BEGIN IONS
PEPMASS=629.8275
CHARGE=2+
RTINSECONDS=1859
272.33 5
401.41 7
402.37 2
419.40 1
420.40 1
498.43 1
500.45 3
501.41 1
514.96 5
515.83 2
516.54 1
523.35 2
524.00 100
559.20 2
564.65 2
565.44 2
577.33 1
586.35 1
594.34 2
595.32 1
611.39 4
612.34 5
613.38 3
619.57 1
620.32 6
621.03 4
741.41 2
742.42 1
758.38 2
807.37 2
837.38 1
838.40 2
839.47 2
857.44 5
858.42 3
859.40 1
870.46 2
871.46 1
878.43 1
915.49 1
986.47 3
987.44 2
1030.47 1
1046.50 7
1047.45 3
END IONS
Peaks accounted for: 1046.50 y9, 524.00 y9(2+), 559.20 y4-H2O, 621.03 prec-H2O(2+), 1047.45 y9+i
Ranking: {"LVPAATEEIC(+57.02)R": 0.85}
PTMs: carbamidomethylation on C10
Theoretical neutral mass: 1257.6387 Da
Precursor mass error: +1.4 ppm
Intensity explained: 56%
Bond coverage: 1 of 10
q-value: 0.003

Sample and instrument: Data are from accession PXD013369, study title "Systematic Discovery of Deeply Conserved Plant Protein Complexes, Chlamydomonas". Organism(s): Chlamydomonas reinhardtii. The peptides result from digestion with trypsin. The technique used to fragment the peptides was CID. Fragment masses are of low resolution, good to about 0.5 m/z.